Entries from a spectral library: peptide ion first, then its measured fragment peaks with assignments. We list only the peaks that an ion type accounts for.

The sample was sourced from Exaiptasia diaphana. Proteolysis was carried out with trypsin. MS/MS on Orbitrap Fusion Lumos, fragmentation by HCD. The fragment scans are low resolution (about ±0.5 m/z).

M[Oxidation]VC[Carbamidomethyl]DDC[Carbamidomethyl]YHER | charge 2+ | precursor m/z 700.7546
• 1154.50 100 (y8)
• 219.18 81 (a2)
• 1155.49 46 (y8 13C)
• 994.41 44 (y7)
• 764.34 26 (y5)
• 691.65 25 (precursor-H2O++)
• 441.29 22 (y3)
• 879.46 22 (y6)
• 175.19 21 (y1)
• 247.11 17 (b2)
• 604.32 16 (y4)
• 304.17 14 (y2)
• 995.45 13 (y7 13C)
• 765.43 12 (y5 13C)
• 1253.56 10 (y9)
• 880.44 10 (y6 13C)
• 407.31 10 (b3)
P(correct): 0.99